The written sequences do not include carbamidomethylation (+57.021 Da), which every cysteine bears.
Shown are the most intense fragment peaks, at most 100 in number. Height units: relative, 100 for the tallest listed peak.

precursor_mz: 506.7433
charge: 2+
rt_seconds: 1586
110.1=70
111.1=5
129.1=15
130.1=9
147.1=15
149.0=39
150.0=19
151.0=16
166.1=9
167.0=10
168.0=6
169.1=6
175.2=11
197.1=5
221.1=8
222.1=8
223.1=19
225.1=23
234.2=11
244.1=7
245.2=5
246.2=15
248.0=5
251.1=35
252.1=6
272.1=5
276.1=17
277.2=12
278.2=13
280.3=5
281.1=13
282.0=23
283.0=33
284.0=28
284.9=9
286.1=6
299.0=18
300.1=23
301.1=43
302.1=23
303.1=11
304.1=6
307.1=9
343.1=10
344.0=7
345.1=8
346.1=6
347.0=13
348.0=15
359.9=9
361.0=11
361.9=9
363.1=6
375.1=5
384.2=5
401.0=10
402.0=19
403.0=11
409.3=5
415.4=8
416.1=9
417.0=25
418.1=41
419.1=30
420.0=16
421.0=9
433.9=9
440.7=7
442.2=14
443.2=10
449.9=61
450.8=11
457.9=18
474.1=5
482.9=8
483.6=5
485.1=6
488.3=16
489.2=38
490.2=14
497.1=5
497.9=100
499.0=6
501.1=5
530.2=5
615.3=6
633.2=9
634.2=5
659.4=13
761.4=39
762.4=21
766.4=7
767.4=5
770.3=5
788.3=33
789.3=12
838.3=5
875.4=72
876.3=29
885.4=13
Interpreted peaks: 175.2 -> y1 +R | 402.0 -> y3 +VQ | 530.2 -> y4 +Q | 659.4 -> y5 +E | 788.3 -> y6 +E | 875.4 -> y7 +S | 225.1 -> b2 +HS | 838.3 -> b7 | 384.2 -> y3-H2O | 770.3 -> y6-H2O | 197.1 -> a2 | 497.9 -> precursor-H2O^2+ | 789.3 -> y6 isotope | 876.3 -> y7 isotope
Proposed sequence: HSEEQVQR [99%]
Modified residues: none
Share of listed intensity explained: 21%
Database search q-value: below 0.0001
From protein: Testis-expressed protein 15 (Tex15, F8VPN2)
Residues: 281-288

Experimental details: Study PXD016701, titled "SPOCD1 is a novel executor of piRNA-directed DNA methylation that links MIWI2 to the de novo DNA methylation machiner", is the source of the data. The material is from Mus musculus. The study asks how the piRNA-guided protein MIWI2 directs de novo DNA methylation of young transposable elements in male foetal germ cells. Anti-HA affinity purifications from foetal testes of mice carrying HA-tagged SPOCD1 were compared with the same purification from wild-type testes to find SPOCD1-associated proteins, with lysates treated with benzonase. E16.5 foetal testes (50 per replicate) lysed hypotonically, benzonase-treated, anti-HA magnetic bead IP, Rapigest elution, trypsin digestion, STAGE-tip desalting; nanoLC (50 cm EasySpray) on Orbitrap Fusion Lumos, label-free DDA. Conditions of this sample: material: foetal testis; time: embryonic day 16.5; genotype: Spocd1 HA-tagged (Spocd1HA/+); treatment: benzonase; extract: anti-HA immunoprecipitation. The proteins were cleaved with trypsin. Instrument: Orbitrap Fusion Lumos (fragmentation by HCD). Fragments were measured at unit resolution, so match them within 0.5 m/z.